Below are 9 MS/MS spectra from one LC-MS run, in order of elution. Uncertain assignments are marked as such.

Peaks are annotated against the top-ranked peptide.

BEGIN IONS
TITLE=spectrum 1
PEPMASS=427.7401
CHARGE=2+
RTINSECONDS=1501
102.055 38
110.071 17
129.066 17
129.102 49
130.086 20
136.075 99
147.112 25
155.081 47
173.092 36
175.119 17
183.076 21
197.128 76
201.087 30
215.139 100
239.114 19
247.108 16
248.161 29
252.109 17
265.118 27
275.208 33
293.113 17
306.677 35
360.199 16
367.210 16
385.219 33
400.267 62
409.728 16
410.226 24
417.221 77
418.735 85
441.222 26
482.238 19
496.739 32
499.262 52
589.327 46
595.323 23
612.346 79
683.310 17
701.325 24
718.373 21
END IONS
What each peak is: 102.055 a1+ | 110.071 immonium H | 129.102 y1-H2O+ | 130.086 y1-NH3+ | 147.112 y1+ | 215.139 a2+ | 248.161 y2+ | 306.677 y5++ | 367.210 y3-H2O+ | 385.219 y3+ | 418.735 parent-H2O++ | 482.238 y4-NH3+ | 499.262 y4+ | 595.323 y5-NH3+ | 612.346 y5+
Peptide call: EILNHTK
Estimated probability: 95%
Intensity explained: 43%; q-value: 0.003

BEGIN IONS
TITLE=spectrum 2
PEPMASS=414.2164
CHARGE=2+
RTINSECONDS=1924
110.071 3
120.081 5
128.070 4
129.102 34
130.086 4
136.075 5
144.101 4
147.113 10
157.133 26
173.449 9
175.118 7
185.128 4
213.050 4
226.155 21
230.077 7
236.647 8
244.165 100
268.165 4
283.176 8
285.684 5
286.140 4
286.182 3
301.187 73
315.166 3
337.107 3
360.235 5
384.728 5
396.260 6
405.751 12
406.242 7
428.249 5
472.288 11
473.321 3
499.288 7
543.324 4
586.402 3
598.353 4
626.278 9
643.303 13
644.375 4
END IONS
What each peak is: 129.102 y1-H2O+ | 130.086 y1-NH3+ | 147.113 y1+ | 226.155 y2-H2O+ | 244.165 y2+
Peptide call: NPETAAPK
Estimated probability: 30%

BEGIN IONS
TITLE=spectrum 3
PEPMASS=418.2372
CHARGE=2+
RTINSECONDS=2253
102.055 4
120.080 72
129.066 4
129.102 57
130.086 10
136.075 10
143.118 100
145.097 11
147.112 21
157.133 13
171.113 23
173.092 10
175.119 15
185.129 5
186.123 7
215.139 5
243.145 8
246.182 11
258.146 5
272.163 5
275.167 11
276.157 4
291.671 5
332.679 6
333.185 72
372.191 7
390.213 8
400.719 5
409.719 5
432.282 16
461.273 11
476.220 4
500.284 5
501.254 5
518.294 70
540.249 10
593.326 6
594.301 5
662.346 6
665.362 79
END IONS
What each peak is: 102.055 immonium E | 120.080 immonium F | 129.102 y1-H2O+ | 130.086 y1-NH3+ | 143.118 a2+ | 147.112 y1+ | 171.113 b2+ | 186.123 internal GK | 243.145 internal GGK | 258.146 y2-H2O+ | 276.157 y2+ | 333.185 y6++ | 372.191 internal GGKE | 390.213 internal FGGK | 461.273 y4+ | 500.284 y5-H2O+ | 518.294 y5+ | 665.362 y6+
Peptide call: GLFGGKEK
Estimated probability: 90%
Intensity explained: 77%; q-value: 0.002

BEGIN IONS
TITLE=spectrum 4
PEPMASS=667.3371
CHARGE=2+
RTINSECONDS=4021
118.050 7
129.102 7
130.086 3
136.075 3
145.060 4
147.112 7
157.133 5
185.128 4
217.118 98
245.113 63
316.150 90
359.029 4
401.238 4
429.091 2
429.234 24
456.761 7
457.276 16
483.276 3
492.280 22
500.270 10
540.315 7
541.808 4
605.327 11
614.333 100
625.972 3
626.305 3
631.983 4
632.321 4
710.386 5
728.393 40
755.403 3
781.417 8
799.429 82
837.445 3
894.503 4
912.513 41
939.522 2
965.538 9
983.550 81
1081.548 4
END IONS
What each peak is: none made
Peptide call: unknown

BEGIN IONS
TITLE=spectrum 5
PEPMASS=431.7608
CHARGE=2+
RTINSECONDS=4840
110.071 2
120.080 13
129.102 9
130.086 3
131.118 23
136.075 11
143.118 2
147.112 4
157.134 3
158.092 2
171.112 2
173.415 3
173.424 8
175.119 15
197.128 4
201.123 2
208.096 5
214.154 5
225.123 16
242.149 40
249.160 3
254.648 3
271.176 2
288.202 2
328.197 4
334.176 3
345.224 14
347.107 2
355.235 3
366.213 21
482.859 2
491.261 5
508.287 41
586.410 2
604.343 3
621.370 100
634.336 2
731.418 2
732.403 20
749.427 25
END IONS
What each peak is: none made
Peptide call: unassigned

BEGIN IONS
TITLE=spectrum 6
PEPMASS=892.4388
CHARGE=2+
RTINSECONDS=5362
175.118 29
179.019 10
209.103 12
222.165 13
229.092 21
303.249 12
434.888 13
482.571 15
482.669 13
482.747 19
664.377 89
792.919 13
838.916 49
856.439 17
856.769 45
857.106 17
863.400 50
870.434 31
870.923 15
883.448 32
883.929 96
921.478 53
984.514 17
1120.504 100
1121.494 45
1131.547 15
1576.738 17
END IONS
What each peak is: 175.118 y1+ | 664.377 y5+ | 863.400 b8+ | 883.929 parent-NH3++ | 921.478 y8+ | 1120.504 b11+
Peptide call: RGFTNATDAADYLVNR
Estimated probability: 60%

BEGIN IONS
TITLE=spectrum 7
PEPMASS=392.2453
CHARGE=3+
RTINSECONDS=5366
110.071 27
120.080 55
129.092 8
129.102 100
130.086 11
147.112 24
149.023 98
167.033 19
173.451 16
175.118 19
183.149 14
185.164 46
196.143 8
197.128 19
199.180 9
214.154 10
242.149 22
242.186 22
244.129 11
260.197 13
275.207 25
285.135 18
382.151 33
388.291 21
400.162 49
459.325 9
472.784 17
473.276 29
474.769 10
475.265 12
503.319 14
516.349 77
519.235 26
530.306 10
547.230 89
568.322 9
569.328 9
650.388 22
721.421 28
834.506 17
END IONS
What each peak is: 120.080 immonium F | 129.102 y1-H2O+ | 130.086 y1-NH3+ | 147.112 y1+ | 185.164 a2+ | 242.186 y2-H2O+ | 260.197 y2+ | 388.291 y3+ | 472.784 y8-H2O++ | 473.276 y8-NH3++ | 503.319 y4+ | 650.388 y5+ | 721.421 y6+ | 834.506 y7+
Peptide call: VIQLAFDKLK
Estimated probability: 99%
Intensity explained: 39%; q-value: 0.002
Apparently also in the isolation window: HFDFLGALKK, 3+, precursor 392.56. Ions: 275.207 y2+ | 285.135 b2+ | 400.162 b3+ | 459.325 y4+ | 516.349 y5+ | 547.230 b4+

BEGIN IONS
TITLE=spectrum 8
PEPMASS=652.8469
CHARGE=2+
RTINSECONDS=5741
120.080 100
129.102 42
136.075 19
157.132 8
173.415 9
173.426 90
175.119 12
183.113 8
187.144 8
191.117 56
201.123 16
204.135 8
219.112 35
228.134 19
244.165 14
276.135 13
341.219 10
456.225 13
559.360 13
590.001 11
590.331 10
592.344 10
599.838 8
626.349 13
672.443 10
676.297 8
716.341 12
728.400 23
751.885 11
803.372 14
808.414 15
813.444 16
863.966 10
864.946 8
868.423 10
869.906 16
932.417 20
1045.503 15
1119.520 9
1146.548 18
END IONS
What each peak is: none made
Peptide call: unassigned
Part of the spectrum fits: FAGAEATYTIESLM[Oxidation]HDGK, 3+, precursor 652.97. Ions: 204.135 y2+ | 219.112 b2+ | 276.135 b3+ | 716.341 y6+ | 803.372 y7+ | 932.417 y8+ | 1045.503 y9+ | 1146.548 y10+

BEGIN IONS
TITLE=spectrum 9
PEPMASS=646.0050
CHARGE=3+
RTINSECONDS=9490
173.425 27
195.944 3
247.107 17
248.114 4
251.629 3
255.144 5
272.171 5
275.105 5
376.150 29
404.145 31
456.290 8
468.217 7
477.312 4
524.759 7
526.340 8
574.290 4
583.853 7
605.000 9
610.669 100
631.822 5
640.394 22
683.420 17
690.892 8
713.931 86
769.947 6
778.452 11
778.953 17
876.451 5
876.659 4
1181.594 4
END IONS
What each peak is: none made
Peptide call: no confident match

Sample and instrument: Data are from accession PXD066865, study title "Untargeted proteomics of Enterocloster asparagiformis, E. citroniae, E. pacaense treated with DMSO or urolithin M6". Study of urolithin metabolism by gut Enterocloster species. Cultures of E. asparagiformis, E. citroniae and E. pacaense were treated with urolithin M6 or DMSO vehicle, and untargeted proteomics was used to find proteins induced by the urolithin, leading to a 10-hydroxy urolithin dehydroxylase operon (uxd). Recorded for this sample: material: cell lysate; treatment: vehicle (DMSO); time: 4 h. The protein sample was treated with trypsin for digestion. Instrument | Orbitrap Fusion.